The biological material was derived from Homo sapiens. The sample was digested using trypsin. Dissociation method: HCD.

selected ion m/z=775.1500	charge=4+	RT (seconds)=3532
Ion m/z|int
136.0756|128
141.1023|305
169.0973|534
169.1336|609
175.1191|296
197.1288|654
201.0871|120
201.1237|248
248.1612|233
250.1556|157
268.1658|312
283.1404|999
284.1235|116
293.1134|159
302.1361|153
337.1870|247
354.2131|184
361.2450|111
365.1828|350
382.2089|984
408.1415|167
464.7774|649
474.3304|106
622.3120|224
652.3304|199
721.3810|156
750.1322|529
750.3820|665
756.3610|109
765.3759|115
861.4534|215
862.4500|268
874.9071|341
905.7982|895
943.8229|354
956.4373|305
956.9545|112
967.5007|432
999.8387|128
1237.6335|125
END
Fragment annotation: int(PA-CO) (141.1023); int(PA) (169.0973); a2 (169.1336); y1 (175.1191); b2 (197.1288); int(EA) (201.0871); y6(3+) (248.1612); b3-H2O (250.1556); b3 (268.1658); int(PAN) (283.1404); a4 (354.2131); b4-NH3 (365.1828); b4 (382.2089); y7(2+) (464.7774); y10(2+) (652.3304); y26(4+) (750.1322); y26(4+) M+1 (750.3820); y23(3+) (905.7982); y26(3+) (999.8387)
Plausible peptides: {"VPANPEALLLMASSQRDMEDWVQAIRR isolated at M+1": 0.90}
Modified residues: none; Calculated mass: 3095.5645 Da; Cleavages seen: 8 of 26; Order taken from the database: P5-D17, M18-D20, V22-R26